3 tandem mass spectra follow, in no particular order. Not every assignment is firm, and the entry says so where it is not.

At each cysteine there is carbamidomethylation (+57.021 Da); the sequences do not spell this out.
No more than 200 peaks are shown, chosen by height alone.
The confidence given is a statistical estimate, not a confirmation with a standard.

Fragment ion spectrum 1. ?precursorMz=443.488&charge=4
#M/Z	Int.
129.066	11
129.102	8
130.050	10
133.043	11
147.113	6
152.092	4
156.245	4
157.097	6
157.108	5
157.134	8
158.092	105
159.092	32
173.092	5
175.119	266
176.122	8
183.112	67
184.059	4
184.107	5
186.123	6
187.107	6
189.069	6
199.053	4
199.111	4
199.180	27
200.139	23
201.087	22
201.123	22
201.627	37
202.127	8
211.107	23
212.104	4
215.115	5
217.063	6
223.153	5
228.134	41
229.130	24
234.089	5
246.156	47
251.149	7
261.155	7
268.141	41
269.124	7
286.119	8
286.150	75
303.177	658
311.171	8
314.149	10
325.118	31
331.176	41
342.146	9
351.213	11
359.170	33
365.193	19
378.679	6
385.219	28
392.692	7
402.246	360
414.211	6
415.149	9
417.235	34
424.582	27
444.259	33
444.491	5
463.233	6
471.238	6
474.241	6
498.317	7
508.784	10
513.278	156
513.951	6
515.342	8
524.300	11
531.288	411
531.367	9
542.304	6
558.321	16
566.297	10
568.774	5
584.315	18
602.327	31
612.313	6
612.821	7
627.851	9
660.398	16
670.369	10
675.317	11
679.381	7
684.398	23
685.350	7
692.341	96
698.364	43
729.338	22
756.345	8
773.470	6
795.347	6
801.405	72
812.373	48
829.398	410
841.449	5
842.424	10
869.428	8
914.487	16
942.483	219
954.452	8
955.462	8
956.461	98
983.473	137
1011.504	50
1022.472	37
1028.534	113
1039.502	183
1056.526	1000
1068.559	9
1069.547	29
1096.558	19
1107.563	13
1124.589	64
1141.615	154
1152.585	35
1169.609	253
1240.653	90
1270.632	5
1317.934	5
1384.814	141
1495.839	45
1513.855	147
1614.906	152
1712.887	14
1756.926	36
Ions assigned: -
Proposed sequence: unassigned

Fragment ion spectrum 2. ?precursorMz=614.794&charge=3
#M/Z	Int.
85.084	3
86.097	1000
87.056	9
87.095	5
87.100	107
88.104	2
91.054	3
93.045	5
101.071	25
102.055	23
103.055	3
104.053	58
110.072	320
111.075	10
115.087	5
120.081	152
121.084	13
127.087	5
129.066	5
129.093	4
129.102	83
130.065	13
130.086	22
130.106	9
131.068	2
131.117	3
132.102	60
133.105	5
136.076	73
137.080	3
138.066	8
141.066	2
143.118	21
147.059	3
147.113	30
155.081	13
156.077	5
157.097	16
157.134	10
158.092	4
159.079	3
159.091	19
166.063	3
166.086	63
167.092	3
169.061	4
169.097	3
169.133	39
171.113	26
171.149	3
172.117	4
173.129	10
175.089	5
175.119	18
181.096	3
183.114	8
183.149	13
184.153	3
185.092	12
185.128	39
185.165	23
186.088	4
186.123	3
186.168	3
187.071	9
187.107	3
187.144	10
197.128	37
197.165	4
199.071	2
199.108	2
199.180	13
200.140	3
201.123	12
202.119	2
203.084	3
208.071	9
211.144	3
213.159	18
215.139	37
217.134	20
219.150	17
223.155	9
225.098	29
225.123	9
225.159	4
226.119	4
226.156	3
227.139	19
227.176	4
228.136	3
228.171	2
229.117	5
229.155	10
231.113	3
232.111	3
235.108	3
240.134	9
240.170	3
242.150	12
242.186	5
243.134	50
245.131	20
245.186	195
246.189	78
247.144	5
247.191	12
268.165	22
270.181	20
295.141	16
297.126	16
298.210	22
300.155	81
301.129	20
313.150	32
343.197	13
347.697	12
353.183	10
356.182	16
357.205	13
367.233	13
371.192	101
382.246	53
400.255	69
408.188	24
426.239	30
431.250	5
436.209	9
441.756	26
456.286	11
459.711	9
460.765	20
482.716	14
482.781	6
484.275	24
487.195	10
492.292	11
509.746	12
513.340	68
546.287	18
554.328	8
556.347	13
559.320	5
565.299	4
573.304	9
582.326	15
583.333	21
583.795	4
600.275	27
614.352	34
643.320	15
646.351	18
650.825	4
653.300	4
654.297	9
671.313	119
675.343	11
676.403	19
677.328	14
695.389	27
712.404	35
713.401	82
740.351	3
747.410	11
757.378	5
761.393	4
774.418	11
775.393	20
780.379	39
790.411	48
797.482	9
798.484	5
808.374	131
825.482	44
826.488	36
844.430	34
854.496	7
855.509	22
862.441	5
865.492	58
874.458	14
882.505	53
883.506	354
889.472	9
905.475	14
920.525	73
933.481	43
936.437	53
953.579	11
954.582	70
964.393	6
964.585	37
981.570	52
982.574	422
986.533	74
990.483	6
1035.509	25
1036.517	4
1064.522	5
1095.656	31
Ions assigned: -
Proposed sequence: none found

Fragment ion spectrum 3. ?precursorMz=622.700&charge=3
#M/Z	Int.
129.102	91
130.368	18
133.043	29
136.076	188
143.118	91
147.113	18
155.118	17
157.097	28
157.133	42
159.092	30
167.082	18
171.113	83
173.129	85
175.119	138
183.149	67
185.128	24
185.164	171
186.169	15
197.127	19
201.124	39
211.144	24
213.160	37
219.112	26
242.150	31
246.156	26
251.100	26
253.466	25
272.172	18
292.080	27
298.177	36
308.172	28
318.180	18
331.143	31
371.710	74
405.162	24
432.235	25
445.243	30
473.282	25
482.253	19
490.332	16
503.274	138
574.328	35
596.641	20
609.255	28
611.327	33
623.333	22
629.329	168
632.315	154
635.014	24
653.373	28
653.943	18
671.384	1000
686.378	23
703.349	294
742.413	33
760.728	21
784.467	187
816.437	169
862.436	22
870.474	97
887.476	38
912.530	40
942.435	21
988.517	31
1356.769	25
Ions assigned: 175.119 y1, 185.164 a2, 186.169 a2 iso1, 213.160 b2, 298.177 int(PIS), 445.243 int(PSFL), 473.282 y4, 574.328 y5, 629.329 int(PISPSF), 653.373 y6-H2O, 671.384 y6, 784.467 y7, 912.530 y8, 1356.769 y12
Proposed sequence: LVPISPSFLQLPTQAVR (prob. 0.99)
Share of listed intensity explained: 44%; Source protein: Tudor domain-containing protein (NEMVEDRAFT_v1g245679, A7SJJ0)

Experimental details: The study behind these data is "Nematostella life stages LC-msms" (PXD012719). The sample was sourced from Nematostella vectensis. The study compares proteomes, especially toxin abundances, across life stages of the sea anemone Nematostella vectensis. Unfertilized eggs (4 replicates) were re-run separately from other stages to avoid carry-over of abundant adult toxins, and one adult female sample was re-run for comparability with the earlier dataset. Proteins were proteolysed with trypsin. MS instrument: Q Exactive. Fragments with a clear isotope pattern were recalculated as singly charged ions.